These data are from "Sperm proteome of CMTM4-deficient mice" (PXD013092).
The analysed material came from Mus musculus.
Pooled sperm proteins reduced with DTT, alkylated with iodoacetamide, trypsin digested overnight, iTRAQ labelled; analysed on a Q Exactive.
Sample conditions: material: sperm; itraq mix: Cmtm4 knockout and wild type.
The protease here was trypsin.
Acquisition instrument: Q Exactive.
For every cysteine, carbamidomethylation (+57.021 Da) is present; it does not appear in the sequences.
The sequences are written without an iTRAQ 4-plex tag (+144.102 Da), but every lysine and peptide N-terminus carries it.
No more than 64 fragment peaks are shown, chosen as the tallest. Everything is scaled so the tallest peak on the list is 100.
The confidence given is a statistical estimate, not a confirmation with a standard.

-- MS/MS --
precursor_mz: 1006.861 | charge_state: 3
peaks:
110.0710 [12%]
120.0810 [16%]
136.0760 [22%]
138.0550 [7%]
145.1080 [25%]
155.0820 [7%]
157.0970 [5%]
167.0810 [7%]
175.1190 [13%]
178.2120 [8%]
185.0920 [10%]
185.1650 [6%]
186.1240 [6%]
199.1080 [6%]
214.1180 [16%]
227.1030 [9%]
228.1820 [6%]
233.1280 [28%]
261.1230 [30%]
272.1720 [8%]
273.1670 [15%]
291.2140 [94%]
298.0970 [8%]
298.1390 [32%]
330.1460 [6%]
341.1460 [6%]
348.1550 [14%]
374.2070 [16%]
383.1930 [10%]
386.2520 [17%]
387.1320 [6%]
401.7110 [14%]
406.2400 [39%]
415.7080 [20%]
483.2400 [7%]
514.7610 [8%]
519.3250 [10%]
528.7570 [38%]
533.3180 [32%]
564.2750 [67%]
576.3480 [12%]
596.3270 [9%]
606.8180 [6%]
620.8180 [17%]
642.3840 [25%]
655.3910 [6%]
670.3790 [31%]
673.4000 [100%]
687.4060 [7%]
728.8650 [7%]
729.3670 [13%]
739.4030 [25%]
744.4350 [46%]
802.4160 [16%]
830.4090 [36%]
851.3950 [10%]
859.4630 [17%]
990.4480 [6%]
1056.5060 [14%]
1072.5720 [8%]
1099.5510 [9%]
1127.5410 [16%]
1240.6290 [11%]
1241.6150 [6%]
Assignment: QLFHCPEALFSPYLVNVDAPGIDK (confidence 99%)
Modified residues: only the fixed ones
Formula: C134[13C]6H212N32[15N]2O38S
Monoisotopic mass: 3017.5564 Da
Share of listed intensity explained: 87%
Bond coverage: 16 of 23
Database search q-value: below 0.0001
Protein: Actin-related protein T3 (Actrt3, Q8BXF8)
Protein positions: 247-270
Species: Mus musculus
Order not fixed by the main ion series: P6-E7, F10-V15, N16-V17
Identified fragments: imm(H) = 110.0710, imm(F) = 120.0810, imm(Y) = 136.0760, cleaved tag = 145.1080, internal PG = 155.0820, internal SP-28 = 157.0970, internal SP-18 = 167.0810, internal SP = 185.0920, internal VN-28 = 186.1240, internal PE-28 = 199.1080, internal VN = 214.1180, internal PE = 227.1030, internal PY-28 = 233.1280, internal PY = 261.1230, b_1 = 273.1670, y_1 = 291.2140, internal HC = 298.0970, internal PEA = 298.1390, internal SPY-18 = 330.1460, internal DAPG = 341.1460, internal SPY = 348.1550, internal PYL = 374.2070, internal VDAP = 383.1930, b_2 = 386.2520, internal CPE = 387.1320, y_2 = 406.2400, b_5^2+ = 415.7080, y_3 = 519.3250, b_7^2+ = 528.7570, b_3 = 533.3180, b_8^2+ = 564.2750, y_4 = 576.3480, b_9^2+ = 620.8180, a_4 = 642.3840, y_5-18 = 655.3910, b_4 = 670.3790, y_5 = 673.4000, b_11-18^2+ = 728.8650, y_6 = 744.4350, a_5 = 802.4160, b_5 = 830.4090, y_7 = 859.4630, b_7 = 1056.5060, y_9 = 1072.5720, a_8 = 1099.5510, b_8 = 1127.5410, b_9 = 1240.6290, b_21-18^2+ = 1241.6150